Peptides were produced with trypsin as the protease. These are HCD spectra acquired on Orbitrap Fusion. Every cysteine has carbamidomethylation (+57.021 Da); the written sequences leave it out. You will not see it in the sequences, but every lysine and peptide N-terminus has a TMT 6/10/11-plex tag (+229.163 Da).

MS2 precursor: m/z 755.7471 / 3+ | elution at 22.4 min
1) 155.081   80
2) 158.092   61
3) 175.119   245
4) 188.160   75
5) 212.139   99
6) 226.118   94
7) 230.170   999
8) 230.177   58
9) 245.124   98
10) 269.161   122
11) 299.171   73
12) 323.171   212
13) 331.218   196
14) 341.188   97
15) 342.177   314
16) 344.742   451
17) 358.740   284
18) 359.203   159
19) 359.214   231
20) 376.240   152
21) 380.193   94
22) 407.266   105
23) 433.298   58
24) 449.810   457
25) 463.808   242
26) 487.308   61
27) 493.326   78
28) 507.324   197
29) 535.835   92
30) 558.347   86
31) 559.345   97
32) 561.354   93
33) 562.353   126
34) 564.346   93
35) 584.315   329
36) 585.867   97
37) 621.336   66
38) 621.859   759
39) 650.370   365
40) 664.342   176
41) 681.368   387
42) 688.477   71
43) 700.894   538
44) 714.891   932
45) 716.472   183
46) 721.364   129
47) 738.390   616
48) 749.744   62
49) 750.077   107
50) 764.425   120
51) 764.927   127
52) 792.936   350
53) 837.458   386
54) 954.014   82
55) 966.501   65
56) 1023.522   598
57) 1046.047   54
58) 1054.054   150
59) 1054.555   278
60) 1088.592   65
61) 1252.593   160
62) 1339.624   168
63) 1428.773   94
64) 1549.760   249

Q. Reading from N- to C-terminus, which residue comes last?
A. Arginine, R.

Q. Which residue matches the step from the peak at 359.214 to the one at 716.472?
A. The residue matching the gap of 357.258 is lysine (K) with a TMT 6/10/11-plex tag, residue mass 357.258.

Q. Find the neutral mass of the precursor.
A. In daltons, 2264.219, from (m/z − 1.00728) × 3.

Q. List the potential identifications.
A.
- EKPLSGGDGEVGPPQPSR [confident]

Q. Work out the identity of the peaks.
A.
m/z 230.170: intact tag
m/z 714.891: b10 2+
m/z 621.859: b8 2+
m/z 738.390: y7
m/z 1023.522: y10
m/z 681.368: y6
m/z 837.458: y8
m/z 650.370: b9 2+
m/z 792.936: b12 2+
m/z 584.315: y5
m/z 342.177: y3-NH3
m/z 358.740: b2 2+
m/z 1549.760: y16
m/z 175.119: y1
m/z 463.808: b4 2+
m/z 359.214: b1
m/z 323.171: internal-PPQ
m/z 507.324: b5 2+
m/z 331.218: a1
m/z 716.472: b2
m/z 664.342: y6-NH3
m/z 1339.624: y14
m/z 1252.593: y13
m/z 359.203: y3
m/z 721.364: y7-NH3
m/z 764.927: b11 2+ iso1
m/z 764.425: b11 2+
m/z 750.077: p-NH3 3+
m/z 407.266: b3 2+
m/z 245.124: y2-NH3
m/z 341.188: y6 2+
m/z 226.118: internal-PQ
m/z 380.193: internal-GPPQ
m/z 1428.773: b10
m/z 564.346: b7 2+
m/z 535.835: b6 2+
m/z 954.014: b15 2+
m/z 155.081: internal-GP
m/z 688.477: a2
m/z 966.501: y9
m/z 749.744: p-H2O 3+
m/z 158.092: y1-NH3